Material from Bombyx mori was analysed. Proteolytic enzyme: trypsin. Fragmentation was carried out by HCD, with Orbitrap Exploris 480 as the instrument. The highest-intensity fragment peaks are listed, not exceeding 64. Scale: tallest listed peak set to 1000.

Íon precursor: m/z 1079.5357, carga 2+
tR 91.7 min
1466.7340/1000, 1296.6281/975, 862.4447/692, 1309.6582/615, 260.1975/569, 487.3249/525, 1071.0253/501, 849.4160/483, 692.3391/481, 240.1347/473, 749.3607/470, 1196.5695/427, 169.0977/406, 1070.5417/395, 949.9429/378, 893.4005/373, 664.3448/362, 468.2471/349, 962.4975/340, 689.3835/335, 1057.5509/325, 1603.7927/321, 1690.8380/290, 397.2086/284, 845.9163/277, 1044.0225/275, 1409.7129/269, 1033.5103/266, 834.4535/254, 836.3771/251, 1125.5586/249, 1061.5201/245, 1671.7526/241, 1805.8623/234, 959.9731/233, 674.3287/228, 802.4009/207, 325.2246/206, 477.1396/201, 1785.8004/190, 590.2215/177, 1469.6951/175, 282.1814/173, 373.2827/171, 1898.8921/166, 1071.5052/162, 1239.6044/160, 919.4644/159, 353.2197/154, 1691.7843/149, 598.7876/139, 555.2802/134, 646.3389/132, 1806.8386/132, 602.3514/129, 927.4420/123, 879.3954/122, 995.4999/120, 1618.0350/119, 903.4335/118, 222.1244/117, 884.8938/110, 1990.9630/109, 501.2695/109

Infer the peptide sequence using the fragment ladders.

With a charge of 2+, the precursor at m/z 1079.5357 amounts to 2157.057 Da as a neutral molecule.

y ions read from the C-terminal end; the starting point is water plus a proton (19.018):
y2 260.1975: +241.1797 = a gap consistent with K + L/I
y3 373.2827: +113.0852 = L/I
y4 487.3249: +114.0422 = N
y5 602.3514: +115.0265 = D
y6 689.3835: +87.0321 = S
y7 849.4160: +160.0325 = C(+57.02)
y8 962.4975: +113.0815 = L/I
y9 1125.5586: +163.0611 = Y
y10 1239.6044: +114.0458 = N
y11 1296.6281: +57.0237 = G
y12 1409.7129: +113.0848 = L/I
y13 1466.7340: +57.0211 = G
y14 1603.7927: +137.0587 = H
y15 1690.8380: +87.0453 = S
y16 1805.8623: +115.0243 = D
The gap from the last y ion to the whole peptide (MH+) is 352.20, which corresponds to a gap (residues unknown)

With a proton (1.007) as the starting point, the b ladder from the N-terminus reads:
b2 169.0977: +168.0904 = a gap consistent with A + P
b3 240.1347: +71.0370 = A
b4 353.2197: +113.0850 = L/I
b5 468.2471: +115.0274 = D
b6 555.2802: +87.0331 = S
b7 692.3391: +137.0589 = H
b8 749.3607: +57.0216 = G
b9 862.4447: +113.0840 = L/I
b10 919.4644: +57.0197 = G
b11 1033.5103: +114.0459 = N
b12 1196.5695: +163.0592 = Y
b13 1309.6582: +113.0887 = L/I
b14 1469.6951: +160.0369 = C(+57.02)
b16 1671.7526: +202.0575 = a gap consistent with D + S
b17 1785.8004: +114.0478 = N
b18 1898.8921: +113.0917 = L/I
Taking water and the last b ion from MH+ leaves 241.16 = a gap consistent with K + L/I, or L/I + Q

These steps get as far as <168.0904>ALDSHGLGNYLC[Carbamidomethyl]SDNL<241.1797>, leaving the gaps open. Each L may be isoleucine.

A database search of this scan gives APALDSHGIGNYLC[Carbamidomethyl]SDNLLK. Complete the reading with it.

168.0904 Da is AP, whose residues add up to 168.090.
241.1797 Da is LK, whose residues add up to 241.179.
Peptide mass: 2157.052 Da (calculated).

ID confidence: confident, 99%
Labelled peaks: {"260.1975": "y2 +LK", "373.2827": "y3 +L", "487.3249": "y4 +N", "602.3514": "y5 +D", "689.3835": "y6 +S", "849.4160": "y7 +C[Carbamidomethyl]", "962.4975": "y8 +L", "1125.5586": "y9 +Y", "1239.6044": "y10 +N", "1296.6281": "y11 +G", "1409.7129": "y12 +I", "1466.7340": "y13 +G", "1603.7927": "y14 +H", "802.4009": "y14^2", "1690.8380": "y15 +S", "845.9163": "y15^2", "1805.8623": "y16 +D", "903.4335": "y16^2", "959.9731": "y17^2 +L", "995.4999": "y18^2 +A", "1044.0225": "y19^2 +P", "169.0977": "b2 +AP", "240.1347": "b3 +A", "353.2197": "b4 +L", "468.2471": "b5 +D", "555.2802": "b6 +S", "692.3391": "b7 +H", "749.3607": "b8 +G", "862.4447": "b9 +I", "919.4644": "b10 +G", "1033.5103": "b11 +N", "1196.5695": "b12 +Y", "598.7876": "b12^2", "1309.6582": "b13 +L", "1469.6951": "b14 +C[Carbamidomethyl]", "1671.7526": "b16 +SD", "836.3771": "b16^2", "1785.8004": "b17 +N", "893.4005": "b17^2", "1898.8921": "b18 +L", "949.9429": "b18^2", "222.1244": "b3-H2O", "674.3287": "b7-H2O", "884.8938": "b17-NH3^2", "325.2246": "a4", "664.3448": "a7", "834.4535": "a9", "1070.5417": "p-H2O^2", "1071.0253": "p-NH3^2", "282.1814": "internal PAL", "397.2086": "internal PALD", "477.1396": "internal C[Carbamidomethyl]SDN"}